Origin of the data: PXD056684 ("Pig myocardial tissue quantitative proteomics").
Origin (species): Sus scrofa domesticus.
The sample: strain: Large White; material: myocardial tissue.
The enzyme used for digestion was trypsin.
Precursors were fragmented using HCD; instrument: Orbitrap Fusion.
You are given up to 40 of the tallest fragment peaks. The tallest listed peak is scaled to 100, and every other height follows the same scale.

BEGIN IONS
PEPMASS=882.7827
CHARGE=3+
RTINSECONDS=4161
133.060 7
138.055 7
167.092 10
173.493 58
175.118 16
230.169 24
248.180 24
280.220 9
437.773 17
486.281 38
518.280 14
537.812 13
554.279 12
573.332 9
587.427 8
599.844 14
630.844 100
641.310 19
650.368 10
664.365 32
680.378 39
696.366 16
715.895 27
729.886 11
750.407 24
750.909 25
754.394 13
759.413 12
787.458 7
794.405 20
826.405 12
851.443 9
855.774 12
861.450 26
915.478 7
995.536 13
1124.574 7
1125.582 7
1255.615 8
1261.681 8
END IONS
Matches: {"(tmt)-K(tmt)M(ox)EGDLNEMEIQLSH(cam)ANR": "70%"}
Neutral mass: 2645.326 Da
Peaks accounted for: {"y1": 175.118, "intact tag": 230.169, "b5^2+": 518.280, "y4": 554.279, "b1": 587.427, "y5": 641.310, "b8^2+": 696.366, "y6": 754.394, "b10^2+": 826.405, "precursor-64^3+": 861.450, "y8": 995.536, "y9": 1124.574, "y9 isotope": 1125.582, "y10": 1255.615}